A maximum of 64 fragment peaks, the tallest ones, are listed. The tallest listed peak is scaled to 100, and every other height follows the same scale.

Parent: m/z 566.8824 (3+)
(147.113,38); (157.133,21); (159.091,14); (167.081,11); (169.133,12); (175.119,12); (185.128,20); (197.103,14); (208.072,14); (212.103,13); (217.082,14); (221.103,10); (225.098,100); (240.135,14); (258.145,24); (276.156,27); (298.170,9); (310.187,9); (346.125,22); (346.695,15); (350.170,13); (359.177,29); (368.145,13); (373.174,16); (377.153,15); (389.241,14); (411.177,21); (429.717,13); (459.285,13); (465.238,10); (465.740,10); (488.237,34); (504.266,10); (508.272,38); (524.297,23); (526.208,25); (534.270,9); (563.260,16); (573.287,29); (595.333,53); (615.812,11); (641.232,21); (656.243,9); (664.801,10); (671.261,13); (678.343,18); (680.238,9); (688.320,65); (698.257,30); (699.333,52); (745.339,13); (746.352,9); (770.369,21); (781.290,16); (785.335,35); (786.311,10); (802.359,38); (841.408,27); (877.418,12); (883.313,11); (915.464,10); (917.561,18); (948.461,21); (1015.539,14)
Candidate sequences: {"SHWDDGTNDS[+79.9663]DLEK": "99%"}
Modified residues: phosphorylation on S10
Monoisotopic mass: 1697.6206 Da
Precursor error: +2.8 ppm
Intensity explained: 39%
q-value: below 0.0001
Protein match: Microtubule-associated protein 1A (Map1a, Q9QYR6)
Location: 2073-2086
Taxon: Mus musculus
What each peak is:
b2: 225.098
y6-H3PO4: 688.320
y7-H3PO4: 802.359
y1: 147.113
b6: 698.257
y5-H3PO4: 573.287
y2: 276.156
b4: 526.208
y2-H2O: 258.145
b3: 411.177
b5: 641.232
b7-H2O: 781.290
a2: 197.103
y3: 389.241
imm W: 159.091
y5: 671.261
y7-NH3: 883.313
y4: 504.266
b6-H2O: 680.238

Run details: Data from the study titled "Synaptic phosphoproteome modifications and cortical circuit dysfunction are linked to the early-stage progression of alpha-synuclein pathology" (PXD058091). Sample from Mus musculus. Sample conditions: strain: C57; material: sensorimotor cortex homogenate; treatment: monomeric alpha-synuclein (control); time: 3 months post-injection; extract: phosphopeptide enrichment (PolyMAC). Peptides were produced with trypsin as the protease. Fragment spectra were generated by HCD and measured on Orbitrap Fusion Lumos.